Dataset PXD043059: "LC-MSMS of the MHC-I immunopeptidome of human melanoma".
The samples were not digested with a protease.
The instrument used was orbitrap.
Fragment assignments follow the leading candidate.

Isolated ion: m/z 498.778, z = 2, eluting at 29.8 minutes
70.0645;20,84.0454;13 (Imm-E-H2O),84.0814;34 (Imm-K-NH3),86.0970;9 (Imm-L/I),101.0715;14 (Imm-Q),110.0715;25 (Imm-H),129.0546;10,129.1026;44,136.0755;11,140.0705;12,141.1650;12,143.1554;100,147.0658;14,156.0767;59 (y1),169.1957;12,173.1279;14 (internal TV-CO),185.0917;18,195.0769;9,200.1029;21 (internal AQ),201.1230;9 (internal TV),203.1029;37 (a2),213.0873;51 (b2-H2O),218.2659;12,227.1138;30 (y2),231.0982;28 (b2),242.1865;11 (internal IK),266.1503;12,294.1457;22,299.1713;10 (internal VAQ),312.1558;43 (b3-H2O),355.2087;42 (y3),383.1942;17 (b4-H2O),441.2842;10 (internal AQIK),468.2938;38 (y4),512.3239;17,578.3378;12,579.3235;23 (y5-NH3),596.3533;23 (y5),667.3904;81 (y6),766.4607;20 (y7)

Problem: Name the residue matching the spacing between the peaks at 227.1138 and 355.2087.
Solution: The match is lysine (K): gap 128.0949, residue mass 128.0950.

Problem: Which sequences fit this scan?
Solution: ETVAQIKAH [99%]

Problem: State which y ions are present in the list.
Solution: y1, y2, y3, y4, y5, y6 and y7.

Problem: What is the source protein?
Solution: Ubiquitin-like FUBI-ribosomal protein eS30 fusion protein (FAU, P62861), residues 19 to 27.

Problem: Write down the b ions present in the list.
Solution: b2.

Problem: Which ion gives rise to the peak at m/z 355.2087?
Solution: For m/z 355.2087, the assignment is y3: the last 3 residues (KAH), charge 1+.